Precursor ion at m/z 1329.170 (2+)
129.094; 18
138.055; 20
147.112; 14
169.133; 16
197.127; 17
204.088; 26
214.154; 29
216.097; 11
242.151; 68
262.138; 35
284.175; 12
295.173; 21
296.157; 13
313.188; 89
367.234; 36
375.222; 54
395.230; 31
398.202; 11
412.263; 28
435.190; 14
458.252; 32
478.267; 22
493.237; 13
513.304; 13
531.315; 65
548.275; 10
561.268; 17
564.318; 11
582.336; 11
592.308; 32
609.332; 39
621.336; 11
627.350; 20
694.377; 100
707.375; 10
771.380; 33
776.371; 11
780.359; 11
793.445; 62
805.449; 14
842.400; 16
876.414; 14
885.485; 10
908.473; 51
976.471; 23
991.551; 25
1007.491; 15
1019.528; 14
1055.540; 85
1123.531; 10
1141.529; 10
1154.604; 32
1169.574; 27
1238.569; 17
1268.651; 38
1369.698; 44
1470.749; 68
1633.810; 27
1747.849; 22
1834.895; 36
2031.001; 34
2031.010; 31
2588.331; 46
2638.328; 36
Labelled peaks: y1 +K = 147.11, y2 +D = 262.14, y3 +I = 375.22, y5 +GV = 531.32, y6 +Y = 694.38, y7 +V = 793.45, y8 +D = 908.47, y9 +F = 1055.54, y10 +V = 1154.60, y11 +N = 1268.65, y12 +T = 1369.70, y13 +T = 1470.75, y14 +Y = 1633.81, y15 +N = 1747.85, y16 +S = 1834.90, y18 +PV = 2031.01, b2 +QL = 242.15, b3 +A = 313.19, b5 +VT = 513.30, b6 +N = 627.35, y18-NH3^2+ = 1007.49, b3-H2O = 295.17, b3-NH3 = 296.16, b4-NH3 = 395.23, b6-H2O = 609.33, b7-NH3 = 707.38, b8-H2O = 805.45, a2 = 214.15, internal PV-CO = 169.13, internal PV = 197.13, internal TN = 216.10, internal NPVS = 398.20, internal DVYG = 435.19, internal PVSNY = 561.27
Peptide call: QLAVTNPVSNYTTNVFDVYGVIDK
Conf.: 99%
Mods: none
Chemical formula: C120H185N29O39
Matched intensity: 66%
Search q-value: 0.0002
Order not shown by the fragments: Q1-L2, V4-T5, P7-V8, G20-V21

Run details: Digestion protease: trypsin.